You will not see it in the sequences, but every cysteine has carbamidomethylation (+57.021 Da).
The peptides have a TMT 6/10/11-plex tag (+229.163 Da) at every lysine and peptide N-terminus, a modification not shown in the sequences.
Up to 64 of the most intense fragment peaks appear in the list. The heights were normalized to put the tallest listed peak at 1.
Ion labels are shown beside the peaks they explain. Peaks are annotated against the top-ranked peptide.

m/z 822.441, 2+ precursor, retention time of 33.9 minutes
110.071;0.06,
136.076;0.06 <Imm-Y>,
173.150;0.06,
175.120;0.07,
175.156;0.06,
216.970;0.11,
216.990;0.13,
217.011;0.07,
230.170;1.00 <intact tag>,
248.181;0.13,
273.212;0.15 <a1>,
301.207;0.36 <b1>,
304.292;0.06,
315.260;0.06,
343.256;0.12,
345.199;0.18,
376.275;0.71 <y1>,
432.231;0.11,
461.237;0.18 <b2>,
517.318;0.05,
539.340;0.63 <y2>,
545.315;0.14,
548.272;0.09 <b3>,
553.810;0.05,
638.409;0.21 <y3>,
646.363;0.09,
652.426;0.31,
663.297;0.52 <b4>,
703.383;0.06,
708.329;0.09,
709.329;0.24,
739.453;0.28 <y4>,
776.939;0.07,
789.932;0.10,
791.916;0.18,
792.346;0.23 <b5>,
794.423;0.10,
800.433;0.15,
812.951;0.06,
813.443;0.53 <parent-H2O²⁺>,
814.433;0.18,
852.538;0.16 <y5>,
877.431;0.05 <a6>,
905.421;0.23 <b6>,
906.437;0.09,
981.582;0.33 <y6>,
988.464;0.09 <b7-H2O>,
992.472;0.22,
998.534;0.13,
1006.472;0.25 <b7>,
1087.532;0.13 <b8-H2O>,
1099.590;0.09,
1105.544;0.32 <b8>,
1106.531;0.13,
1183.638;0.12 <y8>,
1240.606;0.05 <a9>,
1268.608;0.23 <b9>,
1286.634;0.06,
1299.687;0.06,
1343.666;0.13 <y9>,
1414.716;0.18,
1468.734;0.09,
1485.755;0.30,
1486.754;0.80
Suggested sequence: ACSDELTVYK, probability 99%
Calculated monoisotopic mass: 1642.8642 Da; Share of listed intensity explained: 57%; Cleavages seen: 9 of 9; Protein: Sortilin-related receptor (Sorl1, P0DSP1); Species: Rattus norvegicus; Stretches of unproven order: none

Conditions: In terms of species, the sample is from Rattus norvegicus. Recorded for this sample: material: adenohypophysis; multiplexed conditions: negative control and GnRH (gonadorelin) treated. The protein sample was treated with trypsin for digestion. The fragmentation method was HCD, and the measurements were made on Q Exactive HF.